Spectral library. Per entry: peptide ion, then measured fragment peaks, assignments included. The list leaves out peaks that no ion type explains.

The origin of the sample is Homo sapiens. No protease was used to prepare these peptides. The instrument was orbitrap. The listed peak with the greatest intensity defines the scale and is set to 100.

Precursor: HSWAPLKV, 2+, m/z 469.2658
197.104 11 "a2"
225.099 48 "b2"
229.155 13 "y2-NH3"
246.182 36 "y2"
393.168 9 "b3-H2O"
411.178 21 "b3"
456.319 18 "y4"
464.204 25 "b4-H2O"
482.216 100 "b4"
664.357 16 "a6"
674.339 14 "b6-H2O"
692.354 17 "b6"
Assignment confidence: very likely, 95%

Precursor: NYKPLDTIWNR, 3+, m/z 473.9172
136.076 69 "Imm-Y"
159.092 100 "Imm-W"
175.119 76 "y1"
183.150 23 "int(PL-CO)"
211.145 18 "int(PL)"
250.119 53 "a2"
272.136 31 "y2-NH3"
278.114 14 "b2"
289.163 48 "y2"
292.166 8 "int(YK)"
326.172 38 "int(PLD)"
389.183 22 "b3-NH3"
427.219 26 "int(PLDT)"
454.268 9 "int(KPLD)"
458.215 59 "y3-NH3"
588.327 68 "y4"
689.374 50 "y5"
731.375 19 "b6"
786.392 19 "y6-H2O"
804.401 44 "y6"
814.407 18 "b7-H2O"
832.422 25 "b7"
899.477 8 "y7-H2O"
917.486 24 "y7"
996.529 16 "y8-H2O"
1014.541 49 "y8"
Assignment confidence: near certain, 99%

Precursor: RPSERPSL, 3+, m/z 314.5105
132.102 18 "y1"
157.098 11 "int(PS-CO)"
185.093 4 "int(PS)"
219.135 3 "y2"
237.135 3 "b2-NH3"
254.162 29 "b2"
316.187 5 "y3"
323.183 6 "b3-H2O"
341.194 8 "b3"
373.183 3 "int(SER)"
442.242 7 "a4"
452.225 3 "b4-H2O"
453.212 2 "b4-NH3"
470.236 17 "b4"
472.289 16 "y4"
567.289 4 "int(PSERP)"
583.326 2 "y5-H2O"
601.330 5 "y5"
609.312 10 "b5-NH3"
688.364 6 "y6"
705.375 8 "b6-H2O"
723.384 29 "b6"
782.428 100 "a7"
792.412 36 "b7-H2O"
810.423 28 "b7"
Assignment confidence: near certain, 99%

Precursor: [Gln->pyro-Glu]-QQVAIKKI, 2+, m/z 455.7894
132.102 100 "y1"
212.104 14 "a2"
240.099 53 "b2"
242.187 16 "y2-H2O"
260.198 33 "y2"
311.172 19 "a3"
339.167 54 "b3"
388.293 31 "y3"
410.204 23 "b4"
501.376 9 "y4"
572.414 22 "y5"
671.485 8 "y6"
Assignment confidence: near certain, 99%